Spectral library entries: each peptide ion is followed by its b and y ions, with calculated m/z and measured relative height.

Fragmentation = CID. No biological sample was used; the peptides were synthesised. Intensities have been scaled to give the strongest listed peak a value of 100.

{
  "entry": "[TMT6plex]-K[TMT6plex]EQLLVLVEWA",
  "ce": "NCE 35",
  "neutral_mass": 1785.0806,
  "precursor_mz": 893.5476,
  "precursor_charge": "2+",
  "mz": [585.387, 587.428, 641.929, 691.463, 716.471, 755.984, 829.482, 844.529, 849.024, 942.566, 957.613, 1070.625, 1169.766, 1282.850, 1381.918, 1510.961],
  "intensity": [35, 3, 48, 37, 5, 100, 3, 5, 57, 2, 2, 2, 5, 4, 5, 2],
  "annotation": ["b6++", "b1", "b7++", "b8++", "b2", "b9++", "y7", "b3", "b10++", "y8", "b4", "y9", "b6", "b7", "b8", "b9"]
}

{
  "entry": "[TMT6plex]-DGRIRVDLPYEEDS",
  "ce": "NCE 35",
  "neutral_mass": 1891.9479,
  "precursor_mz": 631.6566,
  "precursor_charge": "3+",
  "mz": [345.197, 463.790, 521.304, 558.320, 577.846, 611.783, 707.904, 739.278, 772.425, 774.886, 827.505, 836.946, 852.362, 894.460],
  "intensity": [15, 8, 100, 35, 27, 4, 15, 10, 23, 25, 2, 15, 29, 8],
  "annotation": ["b1", "b6++", "b7++", "b3", "b8++", "y10++", "b10++", "y6", "b11++", "y13++", "b5", "b12++", "y7", "b13++"]
}

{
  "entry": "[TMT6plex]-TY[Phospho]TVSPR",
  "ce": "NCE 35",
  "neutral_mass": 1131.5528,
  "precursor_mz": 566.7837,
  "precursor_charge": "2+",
  "mz": [175.119, 272.172, 331.218, 359.204, 458.272, 574.248, 675.295, 774.364, 802.349, 861.396, 958.448],
  "intensity": [17, 100, 5, 31, 6, 3, 9, 35, 7, 36, 17],
  "annotation": ["y1", "y2", "b1", "y3", "y4", "b2", "b3", "b4", "y6", "b5", "b6"]
}

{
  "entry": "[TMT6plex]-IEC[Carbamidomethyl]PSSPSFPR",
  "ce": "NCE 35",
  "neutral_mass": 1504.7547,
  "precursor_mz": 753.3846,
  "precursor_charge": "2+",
  "mz": [272.172, 343.254, 345.682, 419.240, 472.297, 506.272, 517.740, 603.325, 632.328, 690.357, 729.380, 777.389, 816.412, 874.442, 903.444, 1000.497, 1034.472, 1087.529, 1163.515, 1234.598, 1331.650],
  "intensity": [9, 37, 2, 5, 69, 3, 2, 34, 58, 13, 7, 8, 18, 100, 49, 1, 90, 18, 74, 30, 10],
  "annotation": ["y2", "b1", "y6++", "y3", "b2", "y4", "y9++", "y5", "b3", "y6", "b4", "y7", "b5", "y8", "b6", "b7", "y9", "b8", "y10", "b9", "b10"]
}

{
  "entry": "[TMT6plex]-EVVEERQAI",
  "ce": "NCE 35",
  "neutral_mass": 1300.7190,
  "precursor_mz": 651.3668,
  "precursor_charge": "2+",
  "mz": [331.198, 359.213, 458.281, 472.264, 486.272, 487.299, 550.301, 557.350, 585.819, 616.341, 686.392, 745.384, 815.435, 844.452, 943.521, 971.536],
  "intensity": [11, 30, 29, 9, 51, 34, 27, 46, 24, 88, 100, 12, 37, 23, 31, 5],
  "annotation": ["y3", "b1", "b2", "y8++", "b6++", "y4", "b7++", "b3", "b8++", "y5", "b4", "y6", "b5", "y7", "y8", "b6"]
}

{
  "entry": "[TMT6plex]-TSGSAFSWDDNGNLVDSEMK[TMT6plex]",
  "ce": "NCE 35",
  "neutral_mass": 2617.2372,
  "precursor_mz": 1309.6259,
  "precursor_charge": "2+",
  "mz": [376.276, 418.250, 475.271, 507.316, 562.303, 633.341, 636.359, 723.391, 780.409, 838.418, 867.441, 937.486, 1050.570, 1053.520, 1164.613, 1168.547, 1221.635, 1283.574, 1335.678, 1397.617, 1450.704, 1454.639, 1565.731, 1568.682, 1681.766, 1751.811, 1780.834, 1838.843, 1895.861, 1982.893, 1985.911],
  "intensity": [10, 3, 3, 25, 11, 17, 6, 100, 22, 28, 17, 28, 13, 9, 6, 76, 22, 97, 72, 10, 59, 3, 20, 7, 14, 14, 13, 14, 50, 1, 7],
  "annotation": ["y1", "b2", "b3", "y2", "b4", "b5", "y3", "y4", "b6", "y5", "b7", "y6", "y7", "b8", "y8", "b9", "y9", "b10", "y10", "b11", "y11", "b12", "y12", "b13", "b14", "y13", "b15", "y14", "b16", "b17", "y15"]
}

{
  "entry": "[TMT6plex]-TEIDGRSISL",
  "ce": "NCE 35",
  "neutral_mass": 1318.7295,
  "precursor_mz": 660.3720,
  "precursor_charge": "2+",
  "mz": [219.134, 331.218, 451.251, 460.260, 495.267, 551.309, 573.345, 575.351, 594.825, 632.373, 688.371, 745.393, 747.400, 860.484, 989.526],
  "intensity": [2, 3, 11, 15, 7, 10, 7, 1, 16, 99, 100, 2, 5, 10, 5],
  "annotation": ["y2", "b1", "b6++", "b2", "y9++", "b8++", "b3", "y5", "b9++", "y6", "b4", "b5", "y7", "y8", "y9"]
}

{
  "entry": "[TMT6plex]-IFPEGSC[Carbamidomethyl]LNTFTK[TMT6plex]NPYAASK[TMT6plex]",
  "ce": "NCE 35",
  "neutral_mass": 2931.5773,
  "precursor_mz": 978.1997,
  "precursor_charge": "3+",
  "mz": [343.254, 376.276, 463.308, 490.323, 534.345, 587.375, 605.382, 668.903, 716.418, 719.427, 768.445, 773.440, 792.961, 843.485, 860.472, 865.498, 900.506, 957.048, 979.541, 1020.502, 1034.551, 1037.064, 1080.580, 1083.077, 1109.091, 1133.586, 1164.609, 1173.612, 1200.127, 1222.138, 1235.646, 1247.629, 1279.162, 1295.672, 1336.799, 1348.677, 1437.847, 1495.745, 1584.915, 1596.793, 1685.963, 1800.006, 1913.090],
  "intensity": [18, 9, 13, 26, 14, 2, 14, 5, 12, 9, 7, 5, 6, 12, 4, 61, 11, 24, 3, 12, 70, 8, 6, 2, 33, 6, 16, 6, 19, 100, 12, 6, 4, 61, 6, 3, 6, 3, 4, 3, 2, 4, 1],
  "annotation": ["b1", "y1", "y2", "b2", "y3", "b3", "y4", "y8++", "b4", "y9++", "y5", "b5", "y10++", "y11++", "b6", "y6", "y12++", "y13++", "y7", "b7", "b14++", "y14++", "y15++", "b15++", "y16++", "b8", "b16++", "y17++", "b17++", "y18++", "b18++", "b9", "b19++", "y19++", "y8", "b10", "y9", "b11", "y10", "b12", "y11", "y12", "y13"]
}